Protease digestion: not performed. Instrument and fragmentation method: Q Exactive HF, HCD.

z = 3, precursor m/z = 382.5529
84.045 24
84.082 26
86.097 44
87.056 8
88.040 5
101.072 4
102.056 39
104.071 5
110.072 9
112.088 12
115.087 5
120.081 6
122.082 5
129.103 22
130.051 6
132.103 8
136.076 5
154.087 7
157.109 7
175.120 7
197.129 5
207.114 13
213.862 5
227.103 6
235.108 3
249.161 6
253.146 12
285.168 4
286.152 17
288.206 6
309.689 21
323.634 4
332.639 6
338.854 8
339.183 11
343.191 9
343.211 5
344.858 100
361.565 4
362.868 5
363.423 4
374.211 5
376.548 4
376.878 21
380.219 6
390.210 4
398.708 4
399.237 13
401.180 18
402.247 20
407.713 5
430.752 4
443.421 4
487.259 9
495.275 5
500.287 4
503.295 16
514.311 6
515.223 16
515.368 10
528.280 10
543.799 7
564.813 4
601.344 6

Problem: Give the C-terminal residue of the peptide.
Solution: L/I (leucine or isoleucine).

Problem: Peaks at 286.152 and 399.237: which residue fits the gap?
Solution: A difference of 113.085 is observed; it matches leucine or isoleucine (L/I), residue mass 113.084.

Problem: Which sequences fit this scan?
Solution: RELESSRRL - 99%

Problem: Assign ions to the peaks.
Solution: y1 +L 132.103, y2 +R 288.206, y5 2+ +SSR 309.689, y6 2+ +E 374.211, y7 2+ +L 430.752, y8 2+ +E 495.275, b2 +RE 286.152, b3 +L 399.237, b4 +E 528.280, y4-NH3 514.311, y5-NH3 601.344, a4 500.287, precursor-H2O 3+ 376.548, precursor-NH3 3+ 376.878, Imm-E-H2O 84.045, Imm-L/I 86.097, Imm-E 102.056, Imm-R-NH3 112.088

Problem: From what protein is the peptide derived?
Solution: Coiled-coil domain-containing protein 22 (CCDC22, O60826), residues 442 to 450.

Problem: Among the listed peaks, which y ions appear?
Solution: y1, y2, y5, y6, y7 and y8.

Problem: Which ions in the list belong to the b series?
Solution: b2, b3 and b4.